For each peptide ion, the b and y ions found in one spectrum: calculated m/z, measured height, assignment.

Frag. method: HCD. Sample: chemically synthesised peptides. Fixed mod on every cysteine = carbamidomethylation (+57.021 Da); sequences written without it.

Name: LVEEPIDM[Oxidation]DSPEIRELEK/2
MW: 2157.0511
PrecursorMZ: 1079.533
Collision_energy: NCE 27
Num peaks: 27
147.113 5 y1
213.160 23 b2
276.155 7 y2
342.202 18 b3
389.239 6 y3
471.245 19 b4
568.298 4 b5
674.383 9 y5
681.382 4 b6
681.832 4 y11++
787.467 11 y6
796.409 12 b7
844.414 100 y14++
908.935 20 y15++
941.959 7 b16++
973.457 32 y16++
1006.480 6 b17++
1013.563 24 y8
1022.991 6 y17++
1058.471 11 b9
1100.595 33 y9
1145.503 5 b10
1215.622 8 y10
1362.657 22 y11
1477.684 19 y12
1484.682 4 b13
1687.821 24 y14

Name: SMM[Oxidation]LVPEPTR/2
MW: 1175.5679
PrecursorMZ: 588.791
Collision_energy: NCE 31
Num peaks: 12
175.119 4 y1
219.080 3 b2
366.115 23 b3
373.219 11 y3
479.199 16 b4
479.755 1 y8++
502.262 2 y4
578.268 3 b5
599.315 100 y5
698.383 19 y6
811.467 16 y7
958.503 6 y8

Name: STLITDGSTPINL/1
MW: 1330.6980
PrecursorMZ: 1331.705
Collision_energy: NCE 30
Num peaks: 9
246.145 27 y2
302.171 33 b3
415.255 16 b4
456.282 100 y4
516.303 13 b5
557.329 22 y5
688.351 15 b7
775.383 7 b8
876.431 5 b9

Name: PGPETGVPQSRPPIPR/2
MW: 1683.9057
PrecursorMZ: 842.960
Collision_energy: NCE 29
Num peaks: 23
155.081 6 b2
175.119 16 y1
272.172 29 y2
381.177 23 b4
482.225 8 b5
524.307 15 y9++
539.246 12 b6
579.361 100 y5
602.352 9 y11++
638.314 58 b7
652.875 97 y12++
707.378 10 b14++
735.462 3 y6
755.904 3 b15++
765.923 39 y14++
794.434 34 y15++
950.458 4 b10
1047.606 59 y9
1106.559 55 b11
1203.696 8 y11
1304.743 7 y12
1413.749 17 b14
1510.801 7 b15

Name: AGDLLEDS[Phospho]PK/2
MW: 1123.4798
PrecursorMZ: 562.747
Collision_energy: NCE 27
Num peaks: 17
129.066 12 b2
147.113 4 y1
244.093 67 b3
244.166 12 y2
357.177 24 b4
384.662 2 y6++
411.164 5 y3
441.204 4 y7++
470.261 11 b5
498.718 2 y8++
526.191 14 y4
599.304 3 b6
655.233 47 y5
768.318 100 y6
881.402 24 y7
996.429 15 y8
1053.450 13 y9

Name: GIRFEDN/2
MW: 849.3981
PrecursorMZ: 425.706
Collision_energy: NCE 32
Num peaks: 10
133.061 65 y1
171.113 19 b2
248.088 13 y2
302.166 3 b5++
327.214 35 b3
359.680 5 b6++
474.282 14 b4
603.325 47 b5
680.300 27 y5
718.352 100 b6

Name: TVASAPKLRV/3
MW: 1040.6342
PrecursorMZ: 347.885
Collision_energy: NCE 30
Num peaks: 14
201.123 12 b2
258.187 2 y4++
274.187 4 y2
306.713 98 y5++
342.232 26 y6++
385.748 27 y7++
387.271 19 y3
421.266 56 y8++
470.801 9 y9++
515.366 22 y4
612.419 100 y5
683.456 20 y6
770.488 28 y7
841.525 5 y8